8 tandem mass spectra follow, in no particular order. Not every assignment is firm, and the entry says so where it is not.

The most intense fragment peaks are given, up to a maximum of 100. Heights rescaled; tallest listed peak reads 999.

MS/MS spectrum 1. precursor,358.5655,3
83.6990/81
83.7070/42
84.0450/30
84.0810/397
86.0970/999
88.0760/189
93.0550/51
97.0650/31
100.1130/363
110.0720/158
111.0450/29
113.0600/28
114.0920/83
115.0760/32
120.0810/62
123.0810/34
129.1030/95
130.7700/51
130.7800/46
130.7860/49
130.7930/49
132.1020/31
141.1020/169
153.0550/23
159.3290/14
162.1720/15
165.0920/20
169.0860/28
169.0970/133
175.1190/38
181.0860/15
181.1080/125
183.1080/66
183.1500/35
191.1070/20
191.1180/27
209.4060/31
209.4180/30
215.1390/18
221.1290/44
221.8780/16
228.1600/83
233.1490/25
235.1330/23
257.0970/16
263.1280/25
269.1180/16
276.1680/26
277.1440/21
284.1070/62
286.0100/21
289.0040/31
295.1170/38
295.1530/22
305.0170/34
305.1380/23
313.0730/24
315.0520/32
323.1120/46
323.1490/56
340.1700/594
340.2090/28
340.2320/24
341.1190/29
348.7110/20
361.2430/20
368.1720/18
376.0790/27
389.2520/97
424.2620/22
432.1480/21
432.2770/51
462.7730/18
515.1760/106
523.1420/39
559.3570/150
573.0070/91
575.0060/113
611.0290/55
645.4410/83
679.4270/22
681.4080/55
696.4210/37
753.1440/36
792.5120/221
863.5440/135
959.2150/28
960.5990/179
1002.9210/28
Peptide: LPAFKRKTL
Confidence: 0.99
Formula: C51H88N14O11
Share of listed intensity explained: 35%
Peak labels: immonium L/I at 86.10, immonium K-NH3 at 84.08, y6 at 792.51, y8 at 960.60, y7 at 863.54, y5 at 645.44, y1-H2O at 114.09, immonium F at 120.08, y7++ at 432.28, b6-NH3 at 696.42, a2 at 183.15, y1 at 132.10, y2 at 233.15, y3 at 361.24, b6-NH3++ at 348.71, y2-H2O at 215.14

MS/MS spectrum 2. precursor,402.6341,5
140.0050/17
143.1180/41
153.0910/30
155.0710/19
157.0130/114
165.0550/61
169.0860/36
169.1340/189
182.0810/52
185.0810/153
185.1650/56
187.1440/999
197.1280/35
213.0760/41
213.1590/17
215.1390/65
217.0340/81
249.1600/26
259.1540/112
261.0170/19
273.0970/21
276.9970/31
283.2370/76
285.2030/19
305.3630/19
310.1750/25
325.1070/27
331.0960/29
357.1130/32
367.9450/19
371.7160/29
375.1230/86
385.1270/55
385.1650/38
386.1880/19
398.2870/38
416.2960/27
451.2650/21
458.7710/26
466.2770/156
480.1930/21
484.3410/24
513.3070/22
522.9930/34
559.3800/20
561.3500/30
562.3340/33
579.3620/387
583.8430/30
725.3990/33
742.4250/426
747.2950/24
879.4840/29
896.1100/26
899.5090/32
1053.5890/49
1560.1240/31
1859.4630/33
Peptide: TIVIRRDYLHYIRKY
Confidence: 0.99
Formula: C94H149N27O22
Share of listed intensity explained: 57%
Peak labels: a2 at 187.14, y5 at 742.43, y4 at 579.36, y3 at 466.28, b2 at 215.14, int. IV-CO at 185.17, y1 at 182.08, int. IRK at 398.29, b2-H2O at 197.13, y4-NH3 at 562.33, y5-NH3 at 725.40, y4-H2O at 561.35, y6 at 879.48, y5++ at 371.72, y2 at 310.18, int. RK at 285.20, int. IV at 213.16

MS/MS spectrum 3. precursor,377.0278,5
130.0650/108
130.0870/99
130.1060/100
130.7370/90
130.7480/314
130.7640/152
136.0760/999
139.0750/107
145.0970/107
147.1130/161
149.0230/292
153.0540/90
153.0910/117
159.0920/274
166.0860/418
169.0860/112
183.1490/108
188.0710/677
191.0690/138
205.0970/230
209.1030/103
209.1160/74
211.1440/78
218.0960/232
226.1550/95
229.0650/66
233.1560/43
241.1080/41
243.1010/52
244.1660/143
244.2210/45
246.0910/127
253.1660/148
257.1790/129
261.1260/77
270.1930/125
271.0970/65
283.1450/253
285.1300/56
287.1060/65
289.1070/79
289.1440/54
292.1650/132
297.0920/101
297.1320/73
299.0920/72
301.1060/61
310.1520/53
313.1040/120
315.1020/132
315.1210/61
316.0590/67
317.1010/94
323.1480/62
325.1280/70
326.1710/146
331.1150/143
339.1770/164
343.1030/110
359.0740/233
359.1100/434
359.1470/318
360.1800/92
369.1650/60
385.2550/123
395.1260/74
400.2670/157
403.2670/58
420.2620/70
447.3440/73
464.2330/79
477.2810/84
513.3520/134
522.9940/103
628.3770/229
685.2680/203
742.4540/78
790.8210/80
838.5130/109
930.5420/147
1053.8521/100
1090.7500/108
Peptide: FYKGKKYKPLDLRPK
Confidence: 0.90
Formula: C91H145N23O20
Share of listed intensity explained: 24%
Peak labels: immonium Y at 136.08, a2 at 283.15, y5 at 628.38, y1 at 147.11, y3 at 400.27, int. PLD at 326.17, y2 at 244.17, y4 at 513.35, y4++ at 257.18, y7 at 838.51, y1-NH3 at 130.09, y2-H2O at 226.16, int. YKGK at 477.28, int. KKY at 420.26

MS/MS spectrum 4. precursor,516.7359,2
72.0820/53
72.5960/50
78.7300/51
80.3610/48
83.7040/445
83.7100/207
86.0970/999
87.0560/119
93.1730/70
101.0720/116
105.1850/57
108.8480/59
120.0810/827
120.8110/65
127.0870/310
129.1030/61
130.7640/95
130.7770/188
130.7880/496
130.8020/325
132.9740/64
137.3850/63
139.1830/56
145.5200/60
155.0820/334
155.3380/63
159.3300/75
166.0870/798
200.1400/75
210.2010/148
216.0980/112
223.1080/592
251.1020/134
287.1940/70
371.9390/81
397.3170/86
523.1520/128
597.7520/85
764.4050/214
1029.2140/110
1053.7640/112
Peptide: not identified

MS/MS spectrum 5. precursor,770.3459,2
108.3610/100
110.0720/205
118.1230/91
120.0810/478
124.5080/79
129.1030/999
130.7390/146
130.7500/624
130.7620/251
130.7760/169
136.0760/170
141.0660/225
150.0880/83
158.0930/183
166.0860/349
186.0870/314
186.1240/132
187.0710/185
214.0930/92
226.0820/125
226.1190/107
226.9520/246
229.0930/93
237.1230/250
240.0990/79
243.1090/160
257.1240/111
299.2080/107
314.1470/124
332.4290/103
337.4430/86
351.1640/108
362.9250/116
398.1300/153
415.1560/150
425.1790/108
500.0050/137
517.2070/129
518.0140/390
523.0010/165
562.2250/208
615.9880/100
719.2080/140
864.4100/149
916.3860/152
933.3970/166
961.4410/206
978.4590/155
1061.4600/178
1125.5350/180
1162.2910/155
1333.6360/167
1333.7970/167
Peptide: ADNNFNKEQQNAF
Confidence: 0.99
Formula: C65H94N20O24
Share of listed intensity explained: 32%
Peak labels: immonium F at 120.08, y1 at 166.09, y2 at 237.12, b5 at 562.23, y8-NH3 at 961.44, b2 at 187.07, y9 at 1125.54, b9 at 1061.46, b8 at 933.40, y8 at 978.46, b4-NH3 at 398.13, b8-NH3 at 916.39, b4 at 415.16, y7 at 864.41, int. QNA at 314.15, y3 at 351.16

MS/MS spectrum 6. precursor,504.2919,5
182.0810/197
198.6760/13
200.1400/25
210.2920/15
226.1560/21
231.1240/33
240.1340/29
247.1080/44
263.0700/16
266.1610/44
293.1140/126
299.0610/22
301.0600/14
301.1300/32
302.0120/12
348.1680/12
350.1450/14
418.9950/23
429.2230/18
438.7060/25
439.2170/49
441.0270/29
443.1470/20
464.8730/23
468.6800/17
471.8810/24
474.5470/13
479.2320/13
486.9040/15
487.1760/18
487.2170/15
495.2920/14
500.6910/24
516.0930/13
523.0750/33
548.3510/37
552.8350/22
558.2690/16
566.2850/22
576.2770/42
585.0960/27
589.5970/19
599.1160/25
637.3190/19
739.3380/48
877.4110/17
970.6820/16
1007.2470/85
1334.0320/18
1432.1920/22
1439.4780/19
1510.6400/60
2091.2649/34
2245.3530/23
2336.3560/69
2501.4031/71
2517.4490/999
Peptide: RKARRKLIYEKAKHYHKEY
Confidence: 0.90
Formula: C115H185N37O27
Share of listed intensity explained: 23%
Peak labels: y1 at 182.08, y2-H2O at 293.11, b18 at 2336.36, y3 at 439.22, y5 at 739.34, y4 at 576.28, y6++ at 438.71, parent-H2O^5 at 500.69, int. KHYH at 566.29, int. KHY at 429.22, y4-H2O at 558.27

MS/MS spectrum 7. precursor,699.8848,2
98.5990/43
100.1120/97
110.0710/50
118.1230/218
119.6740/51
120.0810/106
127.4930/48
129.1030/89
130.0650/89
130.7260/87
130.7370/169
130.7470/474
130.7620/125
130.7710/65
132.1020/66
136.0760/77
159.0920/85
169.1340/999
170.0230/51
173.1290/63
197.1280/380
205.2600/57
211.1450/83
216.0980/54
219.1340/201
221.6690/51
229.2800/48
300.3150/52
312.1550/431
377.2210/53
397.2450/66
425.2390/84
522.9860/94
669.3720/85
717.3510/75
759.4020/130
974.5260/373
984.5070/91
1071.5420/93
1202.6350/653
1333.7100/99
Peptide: PVDLSKWSGPLSL
Confidence: 0.95
Formula: C65H103N15O19
Share of listed intensity explained: 56%
Peak labels: a2 at 169.13, y11 at 1202.64, b3 at 312.16, b2 at 197.13, y9 at 974.53, y2 at 219.13, y7 at 759.40, immonium W at 159.09, b4 at 425.24, int. PL at 211.15, y1 at 132.10, a4 at 397.25

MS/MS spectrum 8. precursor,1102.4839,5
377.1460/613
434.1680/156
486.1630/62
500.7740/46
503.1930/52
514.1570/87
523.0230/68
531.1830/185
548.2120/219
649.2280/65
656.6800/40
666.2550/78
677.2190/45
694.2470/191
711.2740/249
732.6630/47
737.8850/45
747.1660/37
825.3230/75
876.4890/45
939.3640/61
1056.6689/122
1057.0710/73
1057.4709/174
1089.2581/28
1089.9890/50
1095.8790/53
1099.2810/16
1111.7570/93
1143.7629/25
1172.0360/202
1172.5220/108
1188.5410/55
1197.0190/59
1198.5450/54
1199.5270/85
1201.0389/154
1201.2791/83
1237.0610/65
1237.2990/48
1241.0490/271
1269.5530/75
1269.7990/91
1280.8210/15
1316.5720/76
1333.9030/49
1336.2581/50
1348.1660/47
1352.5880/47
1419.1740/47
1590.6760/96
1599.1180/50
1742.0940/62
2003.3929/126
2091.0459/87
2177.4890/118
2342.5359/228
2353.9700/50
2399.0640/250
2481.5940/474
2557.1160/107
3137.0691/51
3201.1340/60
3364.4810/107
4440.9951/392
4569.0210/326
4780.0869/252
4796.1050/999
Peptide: no confident match

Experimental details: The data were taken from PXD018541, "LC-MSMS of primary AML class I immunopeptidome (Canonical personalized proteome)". Source species: Homo sapiens. The study sought tumor-specific antigens for an anti-leukemia vaccine by deep profiling of MHC class I-presented peptides from primary acute myeloid leukemia samples of 19 patients. Immunopeptidomes were searched against personalized canonical proteomes derived from each patient's RNA sequencing. One patient sample was expanded as a xenograft tumor in immunodeficient mice. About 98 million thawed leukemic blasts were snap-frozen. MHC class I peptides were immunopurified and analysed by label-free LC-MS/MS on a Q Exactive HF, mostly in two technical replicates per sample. Enzyme: none (no digestion step). The mass spectrometer used for acquisition was Q Exactive HF.